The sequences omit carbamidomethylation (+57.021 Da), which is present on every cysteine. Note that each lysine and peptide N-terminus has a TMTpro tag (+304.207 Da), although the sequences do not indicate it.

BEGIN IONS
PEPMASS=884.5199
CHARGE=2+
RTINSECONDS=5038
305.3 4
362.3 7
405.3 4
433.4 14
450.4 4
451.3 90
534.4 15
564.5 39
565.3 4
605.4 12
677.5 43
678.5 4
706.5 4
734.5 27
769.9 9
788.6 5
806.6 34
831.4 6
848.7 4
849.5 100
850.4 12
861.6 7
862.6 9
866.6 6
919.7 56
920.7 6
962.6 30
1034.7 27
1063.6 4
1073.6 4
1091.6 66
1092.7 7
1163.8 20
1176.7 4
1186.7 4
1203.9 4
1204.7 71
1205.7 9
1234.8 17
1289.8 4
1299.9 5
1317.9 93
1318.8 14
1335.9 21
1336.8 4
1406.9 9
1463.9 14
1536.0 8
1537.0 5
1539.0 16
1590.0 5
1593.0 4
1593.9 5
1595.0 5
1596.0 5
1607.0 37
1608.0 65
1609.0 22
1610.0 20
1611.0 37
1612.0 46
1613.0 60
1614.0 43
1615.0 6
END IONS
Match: ESDVVQELLK 0.90
PTMs: only the fixed ones
Calculated monoisotopic mass: 1767.0275 Da
Intensity explained: 41%
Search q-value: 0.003
Source protein: Ubiquitin carboxyl-terminal hydrolase 36 (USP36, Q9P275)
Residues: 1022-1031
Species: Homo sapiens
Order not shown by the fragments: E1-Q6
Identified fragments:
- y(1)-H2O, 433.4
- y(1), 451.3
- y(2), 564.5
- y(2) iso1, 565.3
- y(3), 677.5
- y(3) iso1, 678.5
- y(4)-H2O, 788.6
- y(4), 806.6
- b(6), 962.6
- a(7), 1063.6
- b(7)-H2O, 1073.6
- b(7), 1091.6
- b(7) iso1, 1092.7
- a(8), 1176.7
- b(8)-H2O, 1186.7
- b(8), 1204.7
- b(8) iso1, 1205.7
- a(9), 1289.8
- b(9)-H2O, 1299.9
- b(9), 1317.9
- b(9) iso1, 1318.8

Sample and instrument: The sample was sourced from Homo sapiens. Proteome integral solubility alteration (PISA) thermal stability assays were used to find proteins whose thermostability changes with calcium, across human cell lysate, yeast lysate and mouse mitochondria. In these runs, HEK293T lysates treated with EGTA, calcium, magnesium or calcium plus magnesium were heated over a 42-62 °C gradient, and the soluble fractions were TMTpro-multiplexed and fractionated. HEK293T lysate mixed with EGTA, CaCl2, MgCl2 or both, heated 42-62 °C, soluble fraction collected; reduced, alkylated, SP3 cleanup, LysC/trypsin digestion, TMTpro labelling, fractionation; Orbitrap Eclipse LC-MS/MS. The sample: strain: HEK293T; material: cell lysate, soluble fraction after heating; treatment: thermal gradient 42-62 °C (PISA); fraction: 2. Proteolytic enzyme: trypsin. Precursors were fragmented using CID; instrument: Orbitrap Eclipse. Expect fragment mass errors of up to 0.5 m/z.